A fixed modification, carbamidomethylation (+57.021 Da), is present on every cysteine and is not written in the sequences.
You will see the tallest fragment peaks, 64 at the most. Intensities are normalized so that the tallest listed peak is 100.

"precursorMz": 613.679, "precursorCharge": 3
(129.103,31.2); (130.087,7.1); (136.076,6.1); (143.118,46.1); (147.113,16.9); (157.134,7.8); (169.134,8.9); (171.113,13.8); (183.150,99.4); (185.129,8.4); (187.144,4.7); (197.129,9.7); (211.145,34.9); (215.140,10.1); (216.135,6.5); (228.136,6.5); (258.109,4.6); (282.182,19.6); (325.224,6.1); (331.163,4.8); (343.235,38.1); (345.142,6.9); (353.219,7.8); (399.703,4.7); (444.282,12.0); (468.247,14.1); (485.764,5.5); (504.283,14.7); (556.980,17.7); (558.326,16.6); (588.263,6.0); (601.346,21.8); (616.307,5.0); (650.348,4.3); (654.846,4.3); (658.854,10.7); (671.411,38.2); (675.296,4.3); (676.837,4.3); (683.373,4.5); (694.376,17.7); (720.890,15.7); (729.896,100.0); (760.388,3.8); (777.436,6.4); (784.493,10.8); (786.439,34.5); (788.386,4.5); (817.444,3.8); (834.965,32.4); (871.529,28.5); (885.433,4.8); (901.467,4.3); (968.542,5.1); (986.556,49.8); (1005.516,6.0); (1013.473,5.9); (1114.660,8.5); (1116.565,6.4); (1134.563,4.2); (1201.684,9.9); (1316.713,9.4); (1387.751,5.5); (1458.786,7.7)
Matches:
#1 AVPIAADSKDSILNTPVK: 99%
Modifications: none
Molecular formula: C81H139N21O27
Calculated monoisotopic mass: 1838.0149 Da
Matched intensity: 88%
Cleavages seen: 15 of 17
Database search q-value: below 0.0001
Protein: IST1 (FUG_LOCUS89359, A0A2H3HAJ7)
Species: Gibberella zeae
Observed mass: 1838.015 Da
Fragment matches:
(129.103,31.2) <y1-18>; (130.087,7.1) <y1-17>; (136.076,6.1) <?>; (143.118,46.1) <a2>; (147.113,16.9) <y1>; (157.134,7.8) <IA-28 internal>; (169.134,8.9) <VP-28 internal>; (171.113,13.8) <b2>; (183.150,99.4) <PI-28 internal>; (185.129,8.4) <IA internal>; (187.144,4.7) <?>; (197.129,9.7) <VP internal>; (211.145,34.9) <PI internal>; (215.140,10.1) <?>; (216.135,6.5) <SK internal>; (228.136,6.5) <LN internal>; (258.109,4.6) <AAD internal>; (282.182,19.6) <PIA internal>; (325.224,6.1) <y3-18>; (331.163,4.8) <DSK internal>; (343.235,38.1) <y3>; (345.142,6.9) <AADS internal>; (353.219,7.8) <PIAA internal>; (399.703,4.7) <?>; (444.282,12.0) <y4>; (468.247,14.1) <PIAAD internal>; (485.764,5.5) <?>; (504.283,14.7) <?>; (556.980,17.7) <y16^3+>; (558.326,16.6) <y5>; (588.263,6.0) <?>; (601.346,21.8) <y11^2+>; (616.307,5.0) <?>; (650.348,4.3) <y12-17^2+>; (654.846,4.3) <?>; (658.854,10.7) <y12^2+>; (671.411,38.2) <y6>; (675.296,4.3) <?>; (676.837,4.3) <?>; (683.373,4.5) <?>; (694.376,17.7) <y13^2+>; (720.890,15.7) <y14-18^2+>; (729.896,100.0) <y14^2+>; (760.388,3.8) <?>; (777.436,6.4) <y15-18^2+>; (784.493,10.8) <y7>; (786.439,34.5) <y15^2+>; (788.386,4.5) <?>; (817.444,3.8) <?>; (834.965,32.4) <y16^2+>; (871.529,28.5) <y8>; (885.433,4.8) <?>; (901.467,4.3) <?>; (968.542,5.1) <y9-18>; (986.556,49.8) <y9>; (1005.516,6.0) <?>; (1013.473,5.9) <?>; (1114.660,8.5) <y10>; (1116.565,6.4) <?>; (1134.563,4.2) <?>; (1201.684,9.9) <y11>; (1316.713,9.4) <y12>; (1387.751,5.5) <y13>; (1458.786,7.7) <y14>

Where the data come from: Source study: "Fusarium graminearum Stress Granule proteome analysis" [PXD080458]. The sample is from Fusarium graminearum. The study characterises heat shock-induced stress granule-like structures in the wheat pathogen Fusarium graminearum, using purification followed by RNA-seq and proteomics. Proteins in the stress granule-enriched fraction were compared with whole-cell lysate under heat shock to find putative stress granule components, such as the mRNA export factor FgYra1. Experimental condition: extract: stress granule-enriched fraction. Cleaved with trypsin. Data were collected on Q Exactive.